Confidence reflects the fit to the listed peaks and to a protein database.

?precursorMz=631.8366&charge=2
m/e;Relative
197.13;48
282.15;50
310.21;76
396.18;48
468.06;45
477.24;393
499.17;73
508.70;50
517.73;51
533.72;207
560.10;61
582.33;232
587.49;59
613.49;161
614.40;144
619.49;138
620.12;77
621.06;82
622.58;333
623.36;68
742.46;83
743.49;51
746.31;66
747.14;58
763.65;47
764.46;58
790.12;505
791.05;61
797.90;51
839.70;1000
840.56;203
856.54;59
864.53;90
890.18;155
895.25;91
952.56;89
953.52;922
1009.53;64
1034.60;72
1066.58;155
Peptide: VPLPNGGEMNVK(+8)
ID confidence: 99%
Lower-ranked matches: none found
Elemental formula: C48[13C]6H91N13[15N]2O17S | Theoretical neutral mass: 1261.6580 Da | Precursor error: +0.5 ppm | Share of listed intensity explained: 46% | Source protein: Transcription elongation factor GreA (greA, A6QHF1) | Protein positions: 142-153
Fragment annotation: 197.13 b2, 282.15 a3, 310.21 b3, 477.24 y9^2, 499.17 y4, 533.72 y10^2, 582.33 y11^2, 622.58 p-18^2, 742.46 y7, 743.49 y7+i, 746.31 b8-18, 764.46 b8, 856.54 y8, 953.52 y9, 1009.53 b10, 1066.58 y10

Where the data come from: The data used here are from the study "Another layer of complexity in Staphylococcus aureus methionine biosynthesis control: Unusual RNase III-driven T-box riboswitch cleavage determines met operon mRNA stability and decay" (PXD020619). Biological source: Staphylococcus aureus subsp. aureus str. Newman. Protein digestion was performed with trypsin. Fragment ions were generated by CID. The fragment scans are low resolution (about ±0.5 m/z).